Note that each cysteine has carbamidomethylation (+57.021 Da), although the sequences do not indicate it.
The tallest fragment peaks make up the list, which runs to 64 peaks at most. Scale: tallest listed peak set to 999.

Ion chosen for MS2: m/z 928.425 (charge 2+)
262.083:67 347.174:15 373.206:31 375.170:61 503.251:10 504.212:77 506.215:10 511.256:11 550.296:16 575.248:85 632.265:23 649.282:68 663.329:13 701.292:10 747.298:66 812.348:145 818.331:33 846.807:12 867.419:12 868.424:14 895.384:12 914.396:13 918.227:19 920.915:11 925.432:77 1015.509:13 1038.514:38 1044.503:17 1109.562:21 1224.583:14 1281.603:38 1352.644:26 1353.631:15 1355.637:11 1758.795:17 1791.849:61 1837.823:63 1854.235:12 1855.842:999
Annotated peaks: 262.083 b2, 347.174 a3, 373.206 y3, 375.170 b3, 504.212 b4, 511.256 y8-NH3^2, 575.248 b5, 632.265 b6, 649.282 y5, 747.298 b7, 812.348 y6, 818.331 b8, 867.419 b9-CH4SO, 914.396 b9-NH3, 925.432 y7, 1038.514 y8, 1044.503 b10, 1109.562 y9, 1224.583 y10, 1281.603 y11, 1352.644 y12, 1855.842 precursor
Peptide: NM(+15.99)IEAGDALIYM(+15.99)EPEK
Confidence: firm
Runners-up: none close
Mods: oxidation on M2 and oxidation on M12; Calculated mass: 1854.8380 Da; Bond coverage: 11 of 15; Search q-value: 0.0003; Protein: Leucine--tRNA ligase, cytoplasmic (Lars1, Q6ZPT2); Position in protein: 531-546; Species: Mus musculus; Measured neutral mass: 1854.835 Da; Stretches of unproven order: N1-M2, M12-E13, P14-K16

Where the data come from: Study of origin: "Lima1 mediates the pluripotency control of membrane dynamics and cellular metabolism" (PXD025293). Species: Mus musculus. Experimental condition: treatment: proximity-dependent biotinylation of Lima1 interactors; extract: anti-biotin antibody enrichment of biotinylated peptides. The digest was prepared with trypsin. Recorded on timsTOF Pro. Multiply charged fragments may be listed at their singly charged m/z, since the data were charge-deconvoluted.